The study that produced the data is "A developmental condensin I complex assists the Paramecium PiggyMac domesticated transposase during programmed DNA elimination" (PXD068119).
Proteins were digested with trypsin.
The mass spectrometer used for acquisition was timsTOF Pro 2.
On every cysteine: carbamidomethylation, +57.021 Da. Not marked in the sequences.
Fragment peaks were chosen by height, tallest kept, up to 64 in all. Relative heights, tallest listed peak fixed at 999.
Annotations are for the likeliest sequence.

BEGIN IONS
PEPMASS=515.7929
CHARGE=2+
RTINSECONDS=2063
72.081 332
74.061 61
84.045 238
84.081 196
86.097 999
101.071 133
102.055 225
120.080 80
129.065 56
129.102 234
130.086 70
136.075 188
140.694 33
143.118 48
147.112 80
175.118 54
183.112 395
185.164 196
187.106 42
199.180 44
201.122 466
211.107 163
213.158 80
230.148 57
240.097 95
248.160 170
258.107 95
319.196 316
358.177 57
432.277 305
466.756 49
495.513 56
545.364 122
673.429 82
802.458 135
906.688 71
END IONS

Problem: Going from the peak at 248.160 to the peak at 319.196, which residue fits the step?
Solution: Gap of 71.036 observed, consistent with residue mass 71.037 for alanine (A).

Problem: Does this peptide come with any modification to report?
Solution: No, none to report.

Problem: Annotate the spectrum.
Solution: 147.112 y(1) +K, 248.160 y(2) +T, 319.196 y(3) +A, 432.277 y(4) +L, 545.364 y(5) +I, 129.102 y(1)-H2O, 130.086 y(1)-NH3, 230.148 y(2)-H2O, 211.107 b(2)-NH3, 101.071 a(1), 72.081 immonium V, 74.061 immonium T, 84.045 immonium E-H2O, 84.081 immonium K-NH3, 86.097 immonium L/I, 102.055 immonium E

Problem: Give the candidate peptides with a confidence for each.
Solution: {"QVEEILATK": 0.99}

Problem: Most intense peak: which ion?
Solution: The m/z 86.097 peak is immonium L/I, meaning the immonium ion of leucine or isoleucine.

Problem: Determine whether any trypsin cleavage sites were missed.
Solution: It has none.

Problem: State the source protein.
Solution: Trichocyst matrix protein (GSPATT00038084001, A0CFS6), residues 334 to 342; it is shared, with other genes numbering 4.